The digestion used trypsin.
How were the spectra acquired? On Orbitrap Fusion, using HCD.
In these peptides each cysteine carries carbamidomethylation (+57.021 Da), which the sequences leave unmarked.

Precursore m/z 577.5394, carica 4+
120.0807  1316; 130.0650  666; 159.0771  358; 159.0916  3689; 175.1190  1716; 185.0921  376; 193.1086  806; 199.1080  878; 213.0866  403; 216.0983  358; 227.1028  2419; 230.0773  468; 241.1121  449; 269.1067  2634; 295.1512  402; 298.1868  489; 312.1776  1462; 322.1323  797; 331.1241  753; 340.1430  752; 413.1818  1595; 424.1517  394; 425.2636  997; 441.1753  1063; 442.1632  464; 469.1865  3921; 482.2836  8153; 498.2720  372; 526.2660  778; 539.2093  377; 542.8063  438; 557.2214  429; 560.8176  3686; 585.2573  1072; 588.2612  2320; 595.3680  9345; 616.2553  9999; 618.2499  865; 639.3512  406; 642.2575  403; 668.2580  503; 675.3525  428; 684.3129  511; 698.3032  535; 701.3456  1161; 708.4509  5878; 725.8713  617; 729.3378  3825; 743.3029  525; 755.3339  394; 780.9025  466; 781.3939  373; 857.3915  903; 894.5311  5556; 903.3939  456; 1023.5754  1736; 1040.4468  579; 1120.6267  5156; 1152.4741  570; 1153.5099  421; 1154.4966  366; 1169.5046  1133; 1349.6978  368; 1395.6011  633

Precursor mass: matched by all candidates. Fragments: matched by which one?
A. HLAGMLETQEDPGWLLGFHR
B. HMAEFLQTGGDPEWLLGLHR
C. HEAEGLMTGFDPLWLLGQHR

Option B, HMAEFLQTGGDPEWLLGLHR.

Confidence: 0.99
Fragment annotation:
175.1190 → y(1)
312.1776 → y(2)
425.2636 → y(3)
482.2836 → y(4)
595.3680 → y(5)
298.1868 → y(5)(2+)
708.4509 → y(6)
894.5311 → y(7)
1023.5754 → y(8)
1120.6267 → y(9)
560.8176 → y(9)(2+)
1349.6978 → y(12)
675.3525 → y(12)(2+)
725.8713 → y(13)(2+)
269.1067 → b(2)
340.1430 → b(3)
469.1865 → b(4)
616.2553 → b(5)
729.3378 → b(6)
857.3915 → b(7)
295.1512 → y(2)-NH3
780.9025 → y(14)-H2O(2+)
781.3939 → y(14)-NH3(2+)
322.1323 → b(3)-H2O
1169.5046 → b(11)-H2O
585.2573 → b(11)-H2O(2+)
1395.6011 → b(13)-H2O
698.3032 → b(13)-H2O(2+)
241.1121 → a(2)
588.2612 → a(5)
701.3456 → a(6)
159.0771 → int TG
185.0921 → int DP-CO
199.1080 → int PE-CO
213.0866 → int DP
216.0983 → int TGG
227.1028 → int PE
230.0773 → int GGD
331.1241 → int TGGD
413.1818 → int PEW
526.2660 → int PEWL
639.3512 → int PEWLL
120.0807 → F immonium
159.0916 → W immonium